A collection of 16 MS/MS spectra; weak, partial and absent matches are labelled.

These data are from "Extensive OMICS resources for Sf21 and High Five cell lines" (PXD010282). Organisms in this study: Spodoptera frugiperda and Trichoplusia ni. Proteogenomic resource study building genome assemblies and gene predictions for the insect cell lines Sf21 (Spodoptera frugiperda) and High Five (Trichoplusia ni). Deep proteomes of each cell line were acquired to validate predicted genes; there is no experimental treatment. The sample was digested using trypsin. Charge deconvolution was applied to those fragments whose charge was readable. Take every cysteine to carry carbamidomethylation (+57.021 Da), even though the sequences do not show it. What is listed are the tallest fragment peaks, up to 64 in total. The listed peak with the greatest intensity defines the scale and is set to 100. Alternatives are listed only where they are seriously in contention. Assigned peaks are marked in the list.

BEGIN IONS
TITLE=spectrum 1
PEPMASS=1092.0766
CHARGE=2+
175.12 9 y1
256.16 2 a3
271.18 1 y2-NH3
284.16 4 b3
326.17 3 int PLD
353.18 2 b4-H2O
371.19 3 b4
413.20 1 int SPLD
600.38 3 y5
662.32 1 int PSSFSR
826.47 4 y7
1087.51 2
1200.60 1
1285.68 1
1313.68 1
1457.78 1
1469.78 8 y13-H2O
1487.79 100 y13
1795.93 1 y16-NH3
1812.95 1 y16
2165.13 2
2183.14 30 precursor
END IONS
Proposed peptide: [+42.0106]-GALSPLDPSSFSRPEQAIIR (confidence 90%)

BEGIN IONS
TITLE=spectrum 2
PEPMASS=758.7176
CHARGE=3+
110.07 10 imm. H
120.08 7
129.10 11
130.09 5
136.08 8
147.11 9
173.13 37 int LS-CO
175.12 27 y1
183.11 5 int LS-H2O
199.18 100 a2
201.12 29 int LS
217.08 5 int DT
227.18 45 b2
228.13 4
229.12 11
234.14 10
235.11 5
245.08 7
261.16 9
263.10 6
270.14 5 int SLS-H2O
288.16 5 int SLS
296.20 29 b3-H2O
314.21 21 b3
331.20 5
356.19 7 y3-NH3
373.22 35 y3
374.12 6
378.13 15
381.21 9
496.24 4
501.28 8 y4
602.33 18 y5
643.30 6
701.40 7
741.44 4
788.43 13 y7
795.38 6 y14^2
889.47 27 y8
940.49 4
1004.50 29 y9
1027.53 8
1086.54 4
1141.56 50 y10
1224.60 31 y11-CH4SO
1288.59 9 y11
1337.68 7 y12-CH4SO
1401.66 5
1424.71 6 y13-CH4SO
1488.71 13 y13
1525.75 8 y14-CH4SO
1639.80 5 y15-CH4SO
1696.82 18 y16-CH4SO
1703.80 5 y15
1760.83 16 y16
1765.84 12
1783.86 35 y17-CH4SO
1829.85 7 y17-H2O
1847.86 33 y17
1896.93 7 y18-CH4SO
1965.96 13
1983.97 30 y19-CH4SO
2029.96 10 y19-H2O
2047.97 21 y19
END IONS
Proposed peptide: LLSLSGNTSLM[+15.9949]HDTSVTQPTR (confidence 99%)

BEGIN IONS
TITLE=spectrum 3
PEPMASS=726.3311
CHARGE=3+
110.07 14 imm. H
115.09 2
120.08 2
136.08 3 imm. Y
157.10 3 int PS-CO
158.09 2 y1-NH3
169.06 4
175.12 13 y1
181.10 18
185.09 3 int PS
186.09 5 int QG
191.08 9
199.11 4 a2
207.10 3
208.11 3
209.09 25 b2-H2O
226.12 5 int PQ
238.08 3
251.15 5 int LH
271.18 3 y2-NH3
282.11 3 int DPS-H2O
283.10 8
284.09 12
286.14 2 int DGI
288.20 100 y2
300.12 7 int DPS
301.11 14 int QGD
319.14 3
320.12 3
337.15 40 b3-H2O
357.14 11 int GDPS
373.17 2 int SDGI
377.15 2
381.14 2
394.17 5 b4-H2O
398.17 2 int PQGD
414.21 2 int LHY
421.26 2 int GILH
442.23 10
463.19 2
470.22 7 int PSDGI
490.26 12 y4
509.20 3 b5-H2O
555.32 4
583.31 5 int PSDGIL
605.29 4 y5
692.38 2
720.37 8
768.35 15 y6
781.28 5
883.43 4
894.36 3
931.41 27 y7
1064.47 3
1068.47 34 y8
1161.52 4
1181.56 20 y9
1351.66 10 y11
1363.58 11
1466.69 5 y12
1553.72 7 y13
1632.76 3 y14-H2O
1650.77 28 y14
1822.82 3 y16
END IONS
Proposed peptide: EPQGDPSDGILHYYDSDIR (confidence 99%)

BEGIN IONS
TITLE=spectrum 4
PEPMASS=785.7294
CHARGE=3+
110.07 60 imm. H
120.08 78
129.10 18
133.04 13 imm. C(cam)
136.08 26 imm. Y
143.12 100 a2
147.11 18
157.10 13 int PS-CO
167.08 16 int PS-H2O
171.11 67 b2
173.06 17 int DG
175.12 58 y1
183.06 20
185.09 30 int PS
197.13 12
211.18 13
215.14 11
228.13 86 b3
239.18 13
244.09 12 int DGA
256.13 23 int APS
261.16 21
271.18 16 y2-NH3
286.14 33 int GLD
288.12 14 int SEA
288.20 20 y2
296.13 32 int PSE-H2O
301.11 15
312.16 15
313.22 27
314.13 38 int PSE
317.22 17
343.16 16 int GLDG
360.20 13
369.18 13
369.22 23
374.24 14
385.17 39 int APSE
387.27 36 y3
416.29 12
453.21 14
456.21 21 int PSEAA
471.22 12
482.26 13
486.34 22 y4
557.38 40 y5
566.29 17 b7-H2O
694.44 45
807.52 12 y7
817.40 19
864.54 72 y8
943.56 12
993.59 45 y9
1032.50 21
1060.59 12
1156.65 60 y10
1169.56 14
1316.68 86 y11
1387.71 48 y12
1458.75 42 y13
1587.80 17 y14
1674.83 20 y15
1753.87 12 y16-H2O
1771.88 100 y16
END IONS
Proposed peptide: GLGLDGAPSEAACYEGLHAVVIR (confidence 99%)

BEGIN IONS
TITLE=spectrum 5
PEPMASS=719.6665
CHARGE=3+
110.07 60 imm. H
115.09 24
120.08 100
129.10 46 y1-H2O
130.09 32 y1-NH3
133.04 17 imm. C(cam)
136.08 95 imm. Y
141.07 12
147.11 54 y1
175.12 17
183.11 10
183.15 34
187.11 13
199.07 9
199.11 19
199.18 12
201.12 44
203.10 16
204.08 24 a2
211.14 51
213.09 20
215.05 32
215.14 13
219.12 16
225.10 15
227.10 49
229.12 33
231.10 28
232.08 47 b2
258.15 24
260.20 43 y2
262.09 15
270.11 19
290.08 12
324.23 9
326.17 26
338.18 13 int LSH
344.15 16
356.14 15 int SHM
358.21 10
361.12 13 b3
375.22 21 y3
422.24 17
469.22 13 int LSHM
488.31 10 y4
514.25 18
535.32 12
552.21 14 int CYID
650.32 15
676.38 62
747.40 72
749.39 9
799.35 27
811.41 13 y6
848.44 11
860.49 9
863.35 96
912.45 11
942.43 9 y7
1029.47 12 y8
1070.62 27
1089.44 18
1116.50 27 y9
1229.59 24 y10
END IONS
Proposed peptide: ACEVLSHMLSSMCYIDLK (confidence 99%)

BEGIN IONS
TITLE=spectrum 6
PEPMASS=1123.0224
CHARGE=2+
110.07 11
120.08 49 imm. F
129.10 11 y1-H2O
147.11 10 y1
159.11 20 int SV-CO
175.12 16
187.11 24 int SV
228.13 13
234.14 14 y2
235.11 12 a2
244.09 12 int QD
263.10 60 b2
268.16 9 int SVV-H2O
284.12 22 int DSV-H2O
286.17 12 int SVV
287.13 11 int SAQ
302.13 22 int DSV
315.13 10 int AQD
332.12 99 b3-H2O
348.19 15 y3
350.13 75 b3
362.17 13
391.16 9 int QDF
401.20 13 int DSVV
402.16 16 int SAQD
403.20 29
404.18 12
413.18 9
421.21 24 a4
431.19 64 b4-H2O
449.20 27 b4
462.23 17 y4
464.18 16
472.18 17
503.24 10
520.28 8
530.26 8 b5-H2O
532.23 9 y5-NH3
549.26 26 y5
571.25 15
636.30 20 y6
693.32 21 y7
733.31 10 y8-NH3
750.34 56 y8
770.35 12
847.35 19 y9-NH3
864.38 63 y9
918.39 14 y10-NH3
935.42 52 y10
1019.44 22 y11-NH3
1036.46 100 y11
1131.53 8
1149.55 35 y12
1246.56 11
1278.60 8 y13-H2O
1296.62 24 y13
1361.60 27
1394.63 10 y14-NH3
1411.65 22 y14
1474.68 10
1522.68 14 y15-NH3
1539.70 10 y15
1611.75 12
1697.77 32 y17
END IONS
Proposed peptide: FDSVVSAQDFITANGGSSNNSK (confidence 99%)

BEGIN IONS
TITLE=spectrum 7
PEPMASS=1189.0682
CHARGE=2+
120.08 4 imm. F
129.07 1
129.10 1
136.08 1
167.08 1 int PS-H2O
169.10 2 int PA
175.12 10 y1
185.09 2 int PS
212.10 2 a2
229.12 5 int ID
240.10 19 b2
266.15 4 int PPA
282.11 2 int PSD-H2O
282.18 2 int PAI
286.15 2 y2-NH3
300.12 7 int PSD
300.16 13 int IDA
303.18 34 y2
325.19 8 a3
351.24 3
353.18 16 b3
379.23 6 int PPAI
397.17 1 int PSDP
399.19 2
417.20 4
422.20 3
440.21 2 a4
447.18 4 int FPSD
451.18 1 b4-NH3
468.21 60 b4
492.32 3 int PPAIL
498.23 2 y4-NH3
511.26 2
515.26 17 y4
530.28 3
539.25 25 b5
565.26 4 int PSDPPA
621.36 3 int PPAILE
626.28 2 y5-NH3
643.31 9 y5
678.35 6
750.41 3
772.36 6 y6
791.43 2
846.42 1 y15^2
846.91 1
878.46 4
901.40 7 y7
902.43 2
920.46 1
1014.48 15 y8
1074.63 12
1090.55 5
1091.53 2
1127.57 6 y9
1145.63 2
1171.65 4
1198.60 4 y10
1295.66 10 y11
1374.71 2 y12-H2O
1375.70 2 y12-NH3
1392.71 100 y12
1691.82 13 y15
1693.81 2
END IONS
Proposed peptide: [-17.0265]-QQIDAFPSDPPAILEEQPDQR (confidence 99%)

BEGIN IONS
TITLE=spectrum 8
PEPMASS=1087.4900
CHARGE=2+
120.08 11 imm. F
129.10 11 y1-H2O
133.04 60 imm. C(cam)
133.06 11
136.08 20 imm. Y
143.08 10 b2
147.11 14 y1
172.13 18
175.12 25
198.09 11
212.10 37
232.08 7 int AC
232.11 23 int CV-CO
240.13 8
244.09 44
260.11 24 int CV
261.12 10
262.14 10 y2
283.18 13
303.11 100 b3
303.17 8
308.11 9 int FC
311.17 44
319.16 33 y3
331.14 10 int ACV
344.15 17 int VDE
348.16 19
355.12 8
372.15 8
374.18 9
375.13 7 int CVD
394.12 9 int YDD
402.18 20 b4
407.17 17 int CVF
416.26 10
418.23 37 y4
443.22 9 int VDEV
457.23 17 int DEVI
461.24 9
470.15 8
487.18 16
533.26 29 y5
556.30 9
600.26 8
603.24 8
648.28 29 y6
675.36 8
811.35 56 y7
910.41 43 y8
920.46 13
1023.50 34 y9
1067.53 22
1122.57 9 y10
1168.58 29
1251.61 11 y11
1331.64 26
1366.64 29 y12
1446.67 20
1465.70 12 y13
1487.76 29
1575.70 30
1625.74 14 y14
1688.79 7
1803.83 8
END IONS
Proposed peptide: AACVFCVDEVIVYDDVGDK (confidence 99%)

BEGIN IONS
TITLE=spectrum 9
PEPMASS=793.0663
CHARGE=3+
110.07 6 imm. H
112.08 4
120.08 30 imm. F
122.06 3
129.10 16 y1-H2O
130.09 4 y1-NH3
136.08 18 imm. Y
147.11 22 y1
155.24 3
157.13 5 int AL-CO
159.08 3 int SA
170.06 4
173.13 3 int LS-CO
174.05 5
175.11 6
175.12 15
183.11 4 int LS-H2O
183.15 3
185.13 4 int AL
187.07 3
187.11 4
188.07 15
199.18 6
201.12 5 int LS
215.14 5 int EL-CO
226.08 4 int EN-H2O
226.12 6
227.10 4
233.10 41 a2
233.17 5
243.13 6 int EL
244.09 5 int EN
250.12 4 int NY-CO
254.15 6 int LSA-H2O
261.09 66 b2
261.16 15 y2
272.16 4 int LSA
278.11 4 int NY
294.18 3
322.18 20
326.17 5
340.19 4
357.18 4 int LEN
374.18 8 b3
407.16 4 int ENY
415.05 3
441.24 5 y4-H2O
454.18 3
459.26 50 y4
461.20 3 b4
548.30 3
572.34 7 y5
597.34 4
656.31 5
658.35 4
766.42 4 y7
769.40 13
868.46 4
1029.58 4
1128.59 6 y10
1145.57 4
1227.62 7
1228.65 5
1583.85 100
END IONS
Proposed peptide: MELSALENYVVNTFGHIPTNK (confidence 99%)

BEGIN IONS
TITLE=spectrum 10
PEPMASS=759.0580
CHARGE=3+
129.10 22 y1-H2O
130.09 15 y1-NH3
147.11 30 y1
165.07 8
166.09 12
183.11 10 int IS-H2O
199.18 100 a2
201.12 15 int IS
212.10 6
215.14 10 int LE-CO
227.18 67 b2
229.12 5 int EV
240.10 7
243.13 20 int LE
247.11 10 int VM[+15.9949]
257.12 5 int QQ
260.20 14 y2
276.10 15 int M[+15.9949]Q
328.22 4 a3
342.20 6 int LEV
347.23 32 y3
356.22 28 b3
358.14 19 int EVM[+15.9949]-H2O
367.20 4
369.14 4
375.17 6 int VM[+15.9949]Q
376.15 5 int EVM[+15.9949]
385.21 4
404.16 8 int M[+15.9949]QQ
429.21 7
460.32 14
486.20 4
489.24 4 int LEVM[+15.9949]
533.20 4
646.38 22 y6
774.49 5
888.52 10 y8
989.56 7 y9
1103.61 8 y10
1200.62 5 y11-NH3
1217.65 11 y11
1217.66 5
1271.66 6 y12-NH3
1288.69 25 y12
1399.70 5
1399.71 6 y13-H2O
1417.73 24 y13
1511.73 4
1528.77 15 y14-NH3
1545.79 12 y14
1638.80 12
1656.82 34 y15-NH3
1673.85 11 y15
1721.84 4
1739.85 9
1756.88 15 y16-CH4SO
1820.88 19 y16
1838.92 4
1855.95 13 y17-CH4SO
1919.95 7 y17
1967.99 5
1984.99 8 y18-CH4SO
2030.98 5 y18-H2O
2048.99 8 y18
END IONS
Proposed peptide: ILEVM[+15.9949]QQEANNTNKGEISLK (confidence 99%)

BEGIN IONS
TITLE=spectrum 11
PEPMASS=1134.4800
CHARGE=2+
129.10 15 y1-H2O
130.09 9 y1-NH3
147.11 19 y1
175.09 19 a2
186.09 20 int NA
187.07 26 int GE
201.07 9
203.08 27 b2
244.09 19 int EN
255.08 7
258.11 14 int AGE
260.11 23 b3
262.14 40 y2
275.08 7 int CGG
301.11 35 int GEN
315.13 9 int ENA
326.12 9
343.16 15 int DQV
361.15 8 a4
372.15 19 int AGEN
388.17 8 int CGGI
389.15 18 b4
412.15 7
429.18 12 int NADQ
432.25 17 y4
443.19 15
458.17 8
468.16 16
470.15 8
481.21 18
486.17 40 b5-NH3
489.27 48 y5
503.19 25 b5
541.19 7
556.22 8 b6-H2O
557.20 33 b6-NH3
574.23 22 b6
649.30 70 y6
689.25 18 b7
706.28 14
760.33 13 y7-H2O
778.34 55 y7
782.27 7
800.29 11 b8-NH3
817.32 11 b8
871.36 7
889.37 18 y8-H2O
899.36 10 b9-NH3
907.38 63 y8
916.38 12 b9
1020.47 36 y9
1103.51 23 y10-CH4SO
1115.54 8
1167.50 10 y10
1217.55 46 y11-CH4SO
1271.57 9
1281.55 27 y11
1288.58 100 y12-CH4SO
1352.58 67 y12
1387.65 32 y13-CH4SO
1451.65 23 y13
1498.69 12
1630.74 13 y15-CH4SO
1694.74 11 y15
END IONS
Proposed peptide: MAGENADQVANM[+15.9949]IEECGGIDK (confidence 99%)

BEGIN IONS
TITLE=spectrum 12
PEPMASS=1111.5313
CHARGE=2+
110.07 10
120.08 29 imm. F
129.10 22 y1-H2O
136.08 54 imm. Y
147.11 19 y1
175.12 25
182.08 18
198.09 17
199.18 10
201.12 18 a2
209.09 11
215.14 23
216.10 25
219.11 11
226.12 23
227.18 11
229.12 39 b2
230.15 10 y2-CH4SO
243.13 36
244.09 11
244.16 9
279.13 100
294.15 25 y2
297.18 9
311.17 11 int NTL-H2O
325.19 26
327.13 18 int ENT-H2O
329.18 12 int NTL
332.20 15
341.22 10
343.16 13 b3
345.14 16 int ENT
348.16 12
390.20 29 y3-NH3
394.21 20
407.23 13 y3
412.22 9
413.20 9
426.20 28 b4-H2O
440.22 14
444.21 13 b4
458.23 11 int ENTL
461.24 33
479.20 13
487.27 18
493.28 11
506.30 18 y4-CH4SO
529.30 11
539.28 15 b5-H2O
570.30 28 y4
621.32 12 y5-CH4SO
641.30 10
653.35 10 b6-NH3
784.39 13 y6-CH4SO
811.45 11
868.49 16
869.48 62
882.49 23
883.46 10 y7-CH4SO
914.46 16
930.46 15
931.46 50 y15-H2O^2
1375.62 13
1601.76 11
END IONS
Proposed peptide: VENTLLLDDFDVYDYLM[+15.9949]K (confidence 90%)

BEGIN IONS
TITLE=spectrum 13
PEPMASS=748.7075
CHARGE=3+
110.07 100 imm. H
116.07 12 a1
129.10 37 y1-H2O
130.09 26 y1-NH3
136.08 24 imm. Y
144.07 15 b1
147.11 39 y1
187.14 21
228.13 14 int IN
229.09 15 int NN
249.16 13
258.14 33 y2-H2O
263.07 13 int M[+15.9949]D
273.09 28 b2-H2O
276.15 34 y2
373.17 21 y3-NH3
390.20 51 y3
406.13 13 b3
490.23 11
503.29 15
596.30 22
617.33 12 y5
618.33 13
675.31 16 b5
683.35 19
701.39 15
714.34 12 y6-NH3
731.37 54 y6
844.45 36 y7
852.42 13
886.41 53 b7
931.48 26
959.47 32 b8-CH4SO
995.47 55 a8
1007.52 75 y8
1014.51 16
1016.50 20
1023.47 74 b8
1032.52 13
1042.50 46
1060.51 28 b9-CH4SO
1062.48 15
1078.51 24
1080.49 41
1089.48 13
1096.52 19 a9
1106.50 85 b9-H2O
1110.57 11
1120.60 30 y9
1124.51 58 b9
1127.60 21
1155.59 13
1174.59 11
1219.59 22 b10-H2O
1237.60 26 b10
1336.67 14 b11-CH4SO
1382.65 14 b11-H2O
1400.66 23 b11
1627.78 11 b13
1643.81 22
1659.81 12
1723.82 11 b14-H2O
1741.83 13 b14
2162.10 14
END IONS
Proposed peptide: [+42.0106]-TM[+15.9949]DIRPNHTIYINNLNEK (confidence 99%)

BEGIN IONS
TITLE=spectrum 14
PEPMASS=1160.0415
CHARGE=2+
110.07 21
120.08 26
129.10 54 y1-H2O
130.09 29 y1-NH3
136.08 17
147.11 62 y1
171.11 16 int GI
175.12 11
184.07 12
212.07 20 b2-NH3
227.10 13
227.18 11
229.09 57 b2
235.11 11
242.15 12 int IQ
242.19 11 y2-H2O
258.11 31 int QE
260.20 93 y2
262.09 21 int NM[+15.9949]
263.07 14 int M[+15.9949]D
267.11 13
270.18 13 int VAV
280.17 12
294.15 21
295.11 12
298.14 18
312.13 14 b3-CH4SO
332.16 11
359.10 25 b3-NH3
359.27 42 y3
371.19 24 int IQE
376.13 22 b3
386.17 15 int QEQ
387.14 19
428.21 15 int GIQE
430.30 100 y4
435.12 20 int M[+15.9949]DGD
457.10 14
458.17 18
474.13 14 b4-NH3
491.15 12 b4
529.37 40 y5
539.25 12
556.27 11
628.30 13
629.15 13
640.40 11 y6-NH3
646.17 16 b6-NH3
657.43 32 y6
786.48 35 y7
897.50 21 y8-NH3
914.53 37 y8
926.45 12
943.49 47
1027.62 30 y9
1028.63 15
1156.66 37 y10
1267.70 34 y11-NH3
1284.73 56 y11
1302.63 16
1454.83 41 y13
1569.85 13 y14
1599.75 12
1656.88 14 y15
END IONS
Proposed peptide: NNM[+15.9949]DGDSDGIQELQEQVAVLK (confidence 99%)

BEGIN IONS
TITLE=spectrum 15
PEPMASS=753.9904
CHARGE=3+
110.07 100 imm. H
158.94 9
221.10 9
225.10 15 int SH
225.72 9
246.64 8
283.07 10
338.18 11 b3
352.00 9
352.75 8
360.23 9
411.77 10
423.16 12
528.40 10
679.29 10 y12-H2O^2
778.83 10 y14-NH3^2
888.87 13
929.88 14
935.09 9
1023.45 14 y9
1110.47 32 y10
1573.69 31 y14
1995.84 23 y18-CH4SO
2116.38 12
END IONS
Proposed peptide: ISHM[+15.9949]SDPTQHSESDNTNSTR (confidence 60%)

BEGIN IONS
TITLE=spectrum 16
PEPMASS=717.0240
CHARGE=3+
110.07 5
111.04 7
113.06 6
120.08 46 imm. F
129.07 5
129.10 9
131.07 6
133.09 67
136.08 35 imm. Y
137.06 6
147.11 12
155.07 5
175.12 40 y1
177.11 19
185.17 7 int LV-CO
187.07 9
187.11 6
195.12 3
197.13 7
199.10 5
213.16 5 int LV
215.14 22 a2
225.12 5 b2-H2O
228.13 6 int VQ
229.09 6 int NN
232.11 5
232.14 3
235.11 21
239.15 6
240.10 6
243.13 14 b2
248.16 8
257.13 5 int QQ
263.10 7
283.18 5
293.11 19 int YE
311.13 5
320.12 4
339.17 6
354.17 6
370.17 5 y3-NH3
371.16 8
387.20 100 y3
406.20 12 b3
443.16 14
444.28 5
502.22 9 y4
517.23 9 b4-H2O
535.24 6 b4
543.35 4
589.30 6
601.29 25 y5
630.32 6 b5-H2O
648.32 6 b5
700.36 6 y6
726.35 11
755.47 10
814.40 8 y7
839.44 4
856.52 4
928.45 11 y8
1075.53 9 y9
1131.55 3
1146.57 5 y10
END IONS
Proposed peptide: ELYELVQQAFNNVVDPDR (confidence 99%)